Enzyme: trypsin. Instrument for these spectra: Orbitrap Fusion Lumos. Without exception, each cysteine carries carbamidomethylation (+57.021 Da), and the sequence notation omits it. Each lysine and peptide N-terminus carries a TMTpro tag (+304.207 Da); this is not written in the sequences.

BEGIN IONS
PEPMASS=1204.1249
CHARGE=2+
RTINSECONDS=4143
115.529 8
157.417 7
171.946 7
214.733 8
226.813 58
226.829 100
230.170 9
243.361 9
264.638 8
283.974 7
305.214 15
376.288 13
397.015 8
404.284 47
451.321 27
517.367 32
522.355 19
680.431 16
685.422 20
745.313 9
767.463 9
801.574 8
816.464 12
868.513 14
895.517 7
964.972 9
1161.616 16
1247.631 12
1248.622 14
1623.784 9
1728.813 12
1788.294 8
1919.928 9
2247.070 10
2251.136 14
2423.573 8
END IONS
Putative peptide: VIYSTYESNETMYAK [0.99]
Formula: C96[13C]14H169N19[15N]4O34S; Precursor mass error: +3.3 ppm; Share of listed intensity explained: 38%; Measured neutral mass: 2406.235 Da
Assigned peaks: 451.321 y1, 522.355 y2, 685.422 y3, 816.464 y4, 404.284 b1, 517.367 b2, 680.431 b3, 767.463 b4, 868.513 b5, 376.288 a1, 305.214 whole tag